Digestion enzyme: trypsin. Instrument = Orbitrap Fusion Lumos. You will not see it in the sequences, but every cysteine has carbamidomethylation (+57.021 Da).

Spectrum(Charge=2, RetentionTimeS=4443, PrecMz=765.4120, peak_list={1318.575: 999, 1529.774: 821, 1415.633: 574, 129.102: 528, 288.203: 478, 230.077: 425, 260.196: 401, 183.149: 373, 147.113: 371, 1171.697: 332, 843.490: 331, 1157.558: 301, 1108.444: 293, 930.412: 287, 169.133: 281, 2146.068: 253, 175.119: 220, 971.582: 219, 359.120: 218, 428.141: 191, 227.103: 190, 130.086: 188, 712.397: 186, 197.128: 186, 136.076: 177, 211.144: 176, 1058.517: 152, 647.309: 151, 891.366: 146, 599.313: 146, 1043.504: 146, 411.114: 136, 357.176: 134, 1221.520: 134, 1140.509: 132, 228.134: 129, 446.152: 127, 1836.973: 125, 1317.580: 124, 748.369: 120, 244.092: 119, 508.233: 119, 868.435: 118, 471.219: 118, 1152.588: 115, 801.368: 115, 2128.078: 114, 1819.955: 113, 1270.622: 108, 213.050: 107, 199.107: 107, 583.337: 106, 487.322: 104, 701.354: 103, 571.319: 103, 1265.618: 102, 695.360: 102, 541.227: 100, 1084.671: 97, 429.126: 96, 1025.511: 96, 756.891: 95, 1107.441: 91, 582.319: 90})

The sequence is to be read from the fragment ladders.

Neutral mass 1528.809 Da (precursor m/z 765.4120, 2+).

y-ion ladder, read starting at the C-terminus, from H2O plus a proton (19.018):
y1 147.113: +128.095 = K
y2 260.196: +113.083 = L/I
y4 487.322: +227.126 = possibly A + R, or L/I + N, or Q + V (order not shown)
y 843.490: +356.168 = residues left unassigned
y 971.582: +128.092 = K
y 1084.671: +113.089 = L/I
y 1171.697: +87.026 = S
From: last y ion; to: whole peptide (MH+); difference: 358.12 = residues left unassigned

Start at 1.007 (a proton) and follow the b series from the N-terminus:
b2 230.077: +229.070 = possibly D + N (order not shown)
b3 359.120: +129.043 = E
b4 446.152: +87.032 = S
b 801.368: +355.216 = residues left unassigned
b 930.412: +129.044 = E
b 1043.504: +113.092 = L/I
b 1157.558: +114.054 = N
From the last b ion to the whole peptide (MH+, less water): 354.25 = residues left unassigned

Joining the ladders at b 801.368 and y 843.490: 114.03 = N
Joining the ladders at b 1157.558 and y 260.196: 113.07 = L/I

Together the steps give [gap 229.070]ESLKNELNLLK, with each open stretch written as its mass. L stands for leucine or isoleucine, which have the same mass.

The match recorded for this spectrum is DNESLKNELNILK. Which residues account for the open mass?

The gap of 229.070 is DN, calculated 229.070.
The whole peptide comes to 1528.810 Da, against 1528.809 measured.

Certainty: confident
Peak labels:
147.113 → y1
260.196 → y2
487.322 → y4
843.490 → y7
971.582 → y8
1084.671 → y9
1171.697 → y10
230.077 → b2
359.120 → b3
446.152 → b4
801.368 → b7
930.412 → b8
1043.504 → b9
1157.558 → b10
1270.622 → b11
129.102 → y1-H2O
130.086 → y1-NH3
213.050 → b2-NH3
428.141 → b4-H2O
429.126 → b4-NH3
541.227 → b5-H2O
1140.509 → b10-NH3
756.891 → prec-NH3²⁺
357.176 → NEL internal
471.219 → NELN internal